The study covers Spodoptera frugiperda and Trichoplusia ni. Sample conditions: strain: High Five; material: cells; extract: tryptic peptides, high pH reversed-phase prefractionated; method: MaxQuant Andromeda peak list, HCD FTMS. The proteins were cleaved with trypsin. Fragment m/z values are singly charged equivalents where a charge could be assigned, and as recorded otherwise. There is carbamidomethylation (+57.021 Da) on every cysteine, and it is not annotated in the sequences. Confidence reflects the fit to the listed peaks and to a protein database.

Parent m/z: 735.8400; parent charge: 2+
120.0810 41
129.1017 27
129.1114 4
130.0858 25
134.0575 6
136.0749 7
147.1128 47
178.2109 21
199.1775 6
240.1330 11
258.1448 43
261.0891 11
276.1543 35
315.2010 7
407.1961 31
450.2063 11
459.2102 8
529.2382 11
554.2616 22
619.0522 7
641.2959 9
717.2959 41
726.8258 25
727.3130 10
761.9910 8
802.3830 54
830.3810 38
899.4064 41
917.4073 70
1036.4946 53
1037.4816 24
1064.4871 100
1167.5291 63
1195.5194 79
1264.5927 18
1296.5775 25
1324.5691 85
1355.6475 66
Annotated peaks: 147.1128 y(1) +K, 276.1543 y(2) +E, 407.1961 y(3) +M, 554.2616 y(4) +F, 641.2959 y(5) +S, 1355.6475 y(11), 529.2382 b(4), 717.2959 b(6) +GM, 830.3810 b(7) +I, 917.4073 b(8) +S, 459.2102 b(8)++, 1064.4871 b(9) +F, 1195.5194 b(10) +M, 1324.5691 b(11) +E, 129.1017 y(1)-H2O, 130.0858 y(1)-NH3, 258.1448 y(2)-H2O, 899.4064 b(8)-H2O, 450.2063 b(8)-H2O++, 802.3830 a(7), 1167.5291 a(10), 1296.5775 a(11), 726.8258 p-H2O++, 727.3130 p-NH3++, 261.0891 ME internal, 120.0810 immonium F
Ranked matches: {"DRQEGMISFMEK": "very high"}
Modified residues: none
Molecular formula: C61H99N17O21S2
Theoretical neutral mass: 1469.6643 Da
Precursor mass error: +0.8 ppm
Backbone bonds with an ion: 8 of 11
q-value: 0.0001
Observed mass: 1469.665 Da